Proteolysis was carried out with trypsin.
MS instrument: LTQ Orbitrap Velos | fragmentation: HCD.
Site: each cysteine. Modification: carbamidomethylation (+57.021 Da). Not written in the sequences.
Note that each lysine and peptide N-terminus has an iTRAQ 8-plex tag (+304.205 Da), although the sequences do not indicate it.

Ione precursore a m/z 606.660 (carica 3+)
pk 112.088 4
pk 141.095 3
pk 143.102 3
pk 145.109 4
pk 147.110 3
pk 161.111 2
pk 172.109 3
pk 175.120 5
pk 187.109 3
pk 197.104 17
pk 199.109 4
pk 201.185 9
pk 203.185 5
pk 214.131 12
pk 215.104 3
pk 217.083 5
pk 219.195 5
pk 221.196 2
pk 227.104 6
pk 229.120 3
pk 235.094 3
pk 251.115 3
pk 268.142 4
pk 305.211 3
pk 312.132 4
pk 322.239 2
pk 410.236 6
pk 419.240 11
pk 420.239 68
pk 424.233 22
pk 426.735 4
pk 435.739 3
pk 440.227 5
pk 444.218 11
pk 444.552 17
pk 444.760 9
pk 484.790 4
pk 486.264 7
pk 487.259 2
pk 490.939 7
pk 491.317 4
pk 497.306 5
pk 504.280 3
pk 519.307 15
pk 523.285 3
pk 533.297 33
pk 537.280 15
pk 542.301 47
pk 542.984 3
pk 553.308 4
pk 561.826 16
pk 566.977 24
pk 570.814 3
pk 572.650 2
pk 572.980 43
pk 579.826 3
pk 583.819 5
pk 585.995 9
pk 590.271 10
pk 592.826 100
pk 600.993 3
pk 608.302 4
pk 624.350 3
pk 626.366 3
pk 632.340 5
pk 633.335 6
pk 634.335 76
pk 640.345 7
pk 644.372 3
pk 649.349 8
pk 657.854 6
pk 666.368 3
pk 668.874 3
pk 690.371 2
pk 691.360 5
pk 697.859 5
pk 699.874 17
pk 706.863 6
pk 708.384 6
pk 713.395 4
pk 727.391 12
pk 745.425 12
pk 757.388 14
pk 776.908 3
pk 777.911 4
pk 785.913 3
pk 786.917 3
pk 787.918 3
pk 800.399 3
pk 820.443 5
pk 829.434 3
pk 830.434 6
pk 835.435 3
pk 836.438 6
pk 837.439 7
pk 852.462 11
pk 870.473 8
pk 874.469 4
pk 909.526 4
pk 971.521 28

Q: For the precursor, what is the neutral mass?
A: The calculation (m/z − 1.00728) × 3 returns 1816.958 Da.

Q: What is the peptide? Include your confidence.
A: DVDGRPEIQRLDT, probability 99%

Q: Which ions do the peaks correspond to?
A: 112.088 = immonium R-NH3; 187.109 = int(VD-CO); 199.109 = int(PE-CO); 214.131 = int(GR); 215.104 = int(VD); 217.083 = y2-H2O; 227.104 = int(PE); 229.120 = int(LD); 235.094 = y2; 305.211 = tag ion; 420.239 = b1; 424.233 = b5^2; 440.227 = int(GRPE); 486.264 = y8^2; 491.317 = a2; 504.280 = y4; 519.307 = b2; 537.280 = b7^2; 583.819 = y10-H2O^2; 592.826 = y10^2; 600.993 = prec-NH3^3; 624.350 = int(PEIQR); 632.340 = y5; 634.335 = b3; 657.854 = b9^2; 691.360 = b4; 699.874 = y12^2; 745.425 = y6; 830.434 = b5-NH3; 874.469 = y7; 971.521 = y8